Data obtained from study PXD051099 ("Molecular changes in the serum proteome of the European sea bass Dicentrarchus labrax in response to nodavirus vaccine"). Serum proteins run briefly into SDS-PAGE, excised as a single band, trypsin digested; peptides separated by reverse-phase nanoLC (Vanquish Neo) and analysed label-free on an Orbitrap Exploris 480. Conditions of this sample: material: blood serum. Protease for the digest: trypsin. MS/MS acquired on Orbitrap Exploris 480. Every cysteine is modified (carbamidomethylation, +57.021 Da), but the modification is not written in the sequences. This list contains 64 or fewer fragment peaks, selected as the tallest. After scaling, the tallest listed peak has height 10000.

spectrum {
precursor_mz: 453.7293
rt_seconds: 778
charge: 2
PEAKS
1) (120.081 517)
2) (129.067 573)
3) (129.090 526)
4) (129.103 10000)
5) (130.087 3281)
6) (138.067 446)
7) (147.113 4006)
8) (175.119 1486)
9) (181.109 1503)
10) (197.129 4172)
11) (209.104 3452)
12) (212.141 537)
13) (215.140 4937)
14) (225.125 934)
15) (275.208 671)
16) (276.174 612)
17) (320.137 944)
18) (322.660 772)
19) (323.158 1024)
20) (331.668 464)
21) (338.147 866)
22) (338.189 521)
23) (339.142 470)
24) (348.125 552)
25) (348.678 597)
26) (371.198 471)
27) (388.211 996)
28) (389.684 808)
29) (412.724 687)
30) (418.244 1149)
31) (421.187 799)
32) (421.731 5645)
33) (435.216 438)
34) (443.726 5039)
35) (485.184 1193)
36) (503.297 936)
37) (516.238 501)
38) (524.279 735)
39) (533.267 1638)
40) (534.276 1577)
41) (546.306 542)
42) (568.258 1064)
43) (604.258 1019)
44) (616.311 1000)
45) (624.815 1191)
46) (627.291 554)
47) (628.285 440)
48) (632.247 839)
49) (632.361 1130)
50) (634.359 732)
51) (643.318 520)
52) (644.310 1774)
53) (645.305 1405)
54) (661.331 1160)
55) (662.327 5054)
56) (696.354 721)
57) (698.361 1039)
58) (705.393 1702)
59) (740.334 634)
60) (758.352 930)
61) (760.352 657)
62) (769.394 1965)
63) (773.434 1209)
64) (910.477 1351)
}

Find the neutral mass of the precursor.
Neutral mass: 905.444 Da; formula: (m/z − 1.00728) × 2.

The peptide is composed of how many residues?
A total of 7 residues.

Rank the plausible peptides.
HAEM(+15.99)FKK
How sure: 0.99
Not ruled out: -

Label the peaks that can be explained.
immonium F at 120.08; y1-18 at 129.10; y1-17 at 130.09; y1 at 147.11; a2 at 181.11; b2 at 209.10; y2 at 275.21; b3-18 at 320.14; b3 at 338.15; int. AEM(+15.99) at 348.13; b4-64 at 421.19; prec-64^2 at 421.73; b4 at 485.18; b5-64 at 568.26; a5 at 604.26; b5 at 632.25; y5-64 at 634.36; b6-64 at 696.35; y5 at 698.36; y6-64 at 705.39; b6 at 760.35; y6 at 769.39